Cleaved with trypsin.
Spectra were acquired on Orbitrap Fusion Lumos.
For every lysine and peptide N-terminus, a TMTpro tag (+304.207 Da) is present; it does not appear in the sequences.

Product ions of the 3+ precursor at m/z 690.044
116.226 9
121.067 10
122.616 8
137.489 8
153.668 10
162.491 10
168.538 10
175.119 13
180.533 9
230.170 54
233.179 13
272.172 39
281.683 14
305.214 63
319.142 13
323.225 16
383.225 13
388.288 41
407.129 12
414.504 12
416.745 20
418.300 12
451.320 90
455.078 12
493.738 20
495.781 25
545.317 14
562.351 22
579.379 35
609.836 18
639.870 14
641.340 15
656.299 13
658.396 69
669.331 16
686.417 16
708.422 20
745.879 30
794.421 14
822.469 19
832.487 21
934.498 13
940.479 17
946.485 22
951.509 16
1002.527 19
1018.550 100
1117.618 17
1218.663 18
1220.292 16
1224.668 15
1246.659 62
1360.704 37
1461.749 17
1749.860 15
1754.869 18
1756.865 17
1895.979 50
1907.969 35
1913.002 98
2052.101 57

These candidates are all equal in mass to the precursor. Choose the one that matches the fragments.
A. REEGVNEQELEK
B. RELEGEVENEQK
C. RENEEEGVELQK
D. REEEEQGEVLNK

B
Counting the matched b and y ions gives 2 for A, 11 for B, 2 for C and 1 for D.

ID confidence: high, 99%
Ion assignments: 281.68 y2-NH3^2 | 305.21 tag ion | 416.75 b4^2 | 451.32 y1 | 562.35 y2-NH3 | 579.38 y2 | 686.42 b3-NH3 | 708.42 y3 | 822.47 y4 | 832.49 b4 | 951.51 y5 | 1018.55 b6 | 1117.62 b7 | 1218.66 a8 | 1246.66 b8 | 1360.70 b9 | 1461.75 y10-NH3